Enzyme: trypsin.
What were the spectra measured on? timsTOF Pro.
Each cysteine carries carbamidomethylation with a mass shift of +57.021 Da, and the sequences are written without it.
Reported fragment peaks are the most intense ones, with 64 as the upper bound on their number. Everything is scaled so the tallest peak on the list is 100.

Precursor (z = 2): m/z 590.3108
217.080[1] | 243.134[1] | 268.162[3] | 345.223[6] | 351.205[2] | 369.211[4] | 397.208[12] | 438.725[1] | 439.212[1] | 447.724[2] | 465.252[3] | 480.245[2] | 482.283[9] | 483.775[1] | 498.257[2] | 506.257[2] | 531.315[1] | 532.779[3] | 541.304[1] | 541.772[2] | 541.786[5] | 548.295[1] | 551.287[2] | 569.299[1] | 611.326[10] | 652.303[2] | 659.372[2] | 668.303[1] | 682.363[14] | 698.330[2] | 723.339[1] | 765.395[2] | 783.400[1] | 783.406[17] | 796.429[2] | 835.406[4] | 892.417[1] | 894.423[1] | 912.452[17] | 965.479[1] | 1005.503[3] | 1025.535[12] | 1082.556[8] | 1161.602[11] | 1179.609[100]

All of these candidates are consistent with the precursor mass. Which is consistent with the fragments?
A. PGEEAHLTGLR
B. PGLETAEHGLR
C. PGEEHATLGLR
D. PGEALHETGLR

Selected: B, PGLETAEHGLR.

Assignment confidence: 99%
Interpreted peaks: 1179.609 is p, 783.406 is y7, 912.452 is y8, 682.363 is y6, 1025.535 is y9, 397.208 is b4, 611.326 is y5, 482.283 is y4, 1082.556 is y10, 345.223 is y3, 541.786 is y10 2+, 835.406 is b8, 369.211 is a4, 268.162 is b3, 465.252 is y4-NH3, 1005.503 is b10, 532.779 is y10-H2O 2+, 551.287 is b6-H2O, 765.395 is y7-H2O, 698.330 is b7, 480.245 is b5-H2O, 447.724 is y8-H2O 2+, 498.257 is b5, 569.299 is b6, 243.134 is int. LE, 892.417 is b9